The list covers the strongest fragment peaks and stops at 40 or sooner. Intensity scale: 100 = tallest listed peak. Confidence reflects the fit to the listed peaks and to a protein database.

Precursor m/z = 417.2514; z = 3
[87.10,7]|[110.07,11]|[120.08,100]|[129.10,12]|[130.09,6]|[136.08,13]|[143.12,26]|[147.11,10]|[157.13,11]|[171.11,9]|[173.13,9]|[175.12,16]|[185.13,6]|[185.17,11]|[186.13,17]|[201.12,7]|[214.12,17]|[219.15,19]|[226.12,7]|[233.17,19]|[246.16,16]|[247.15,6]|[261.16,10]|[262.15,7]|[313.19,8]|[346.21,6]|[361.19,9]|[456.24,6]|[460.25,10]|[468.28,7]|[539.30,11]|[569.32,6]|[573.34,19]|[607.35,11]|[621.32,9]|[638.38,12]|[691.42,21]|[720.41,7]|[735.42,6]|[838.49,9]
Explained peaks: y1 +K at 147.11, y6 at 691.42, y6 2+ at 346.21, b2 +FV at 247.15, b3 +N at 361.19, b4 +V at 460.25, y1-H2O at 129.10, y1-NH3 at 130.09, b6-H2O at 638.38, a2 at 219.15, int. VNV at 313.19, immonium F at 120.08
Call: FVNVVPTFGK[Methyl]K
Confidence: 85%
Lower-ranked matches: other, probability 15%
Error: +7.5 ppm; Intensity explained: 41%; Measured neutral mass: 1248.732 Da

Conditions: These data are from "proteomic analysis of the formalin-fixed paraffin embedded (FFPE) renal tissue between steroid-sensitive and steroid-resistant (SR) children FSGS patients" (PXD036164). Species of origin: Homo sapiens. Experimental condition: material: kidney biopsy, formalin-fixed paraffin-embedded; clinical group: focal segmental glomerulosclerosis (children). The enzyme used for digestion was trypsin. Note that the data were acquired on Q Exactive HF with HCD fragmentation.